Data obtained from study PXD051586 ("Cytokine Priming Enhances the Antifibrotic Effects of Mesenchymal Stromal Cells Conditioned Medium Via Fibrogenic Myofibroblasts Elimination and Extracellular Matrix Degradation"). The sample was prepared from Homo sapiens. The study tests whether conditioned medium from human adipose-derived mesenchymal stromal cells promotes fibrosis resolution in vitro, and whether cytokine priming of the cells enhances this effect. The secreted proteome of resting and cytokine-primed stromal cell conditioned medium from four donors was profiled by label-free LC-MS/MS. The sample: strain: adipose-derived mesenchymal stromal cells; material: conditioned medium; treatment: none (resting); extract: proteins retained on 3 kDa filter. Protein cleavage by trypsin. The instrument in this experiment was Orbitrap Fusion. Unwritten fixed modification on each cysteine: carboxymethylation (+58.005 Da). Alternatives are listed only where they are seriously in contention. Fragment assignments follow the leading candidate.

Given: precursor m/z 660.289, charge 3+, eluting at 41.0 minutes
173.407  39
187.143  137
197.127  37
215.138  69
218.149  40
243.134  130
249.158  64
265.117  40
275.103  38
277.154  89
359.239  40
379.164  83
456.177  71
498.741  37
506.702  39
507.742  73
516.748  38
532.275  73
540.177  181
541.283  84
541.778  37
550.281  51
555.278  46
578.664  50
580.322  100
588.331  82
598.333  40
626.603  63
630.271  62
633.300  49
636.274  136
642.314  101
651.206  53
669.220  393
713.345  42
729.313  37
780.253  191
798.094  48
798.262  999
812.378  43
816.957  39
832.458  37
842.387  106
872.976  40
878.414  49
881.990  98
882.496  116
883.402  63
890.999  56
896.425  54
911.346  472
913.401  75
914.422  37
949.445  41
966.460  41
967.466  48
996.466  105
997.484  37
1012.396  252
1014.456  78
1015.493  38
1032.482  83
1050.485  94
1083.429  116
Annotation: 218.149 -> y_2 +AK, 379.164 -> y_3 +C, 540.177 -> y_4 +C, 669.220 -> y_5 +E, 798.262 -> y_6 +E, 911.346 -> y_7 +L, 456.177 -> y_7^2+, 1012.396 -> y_8 +T, 506.702 -> y_8^2+, 1083.429 -> y_9 +A, 896.425 -> b_6, 967.466 -> b_7 +A, 651.206 -> y_5-H2O, 780.253 -> y_6-H2O, 878.414 -> b_6-H2O, 949.445 -> b_7-H2O, 187.143 -> internal-TL-CO, 197.127 -> internal-TL-H2O, 215.138 -> internal-TL, 243.134 -> internal-LE
Peptide candidates: {"LAK(hex)EYEATLEECCAK": "90%"}
Mods: a hexose on K3
Elemental formula: C82H131N17O35S2
Cleavages seen: 8 of 14
Source protein: Albumin (ALB, P02769)
Species: Bos taurus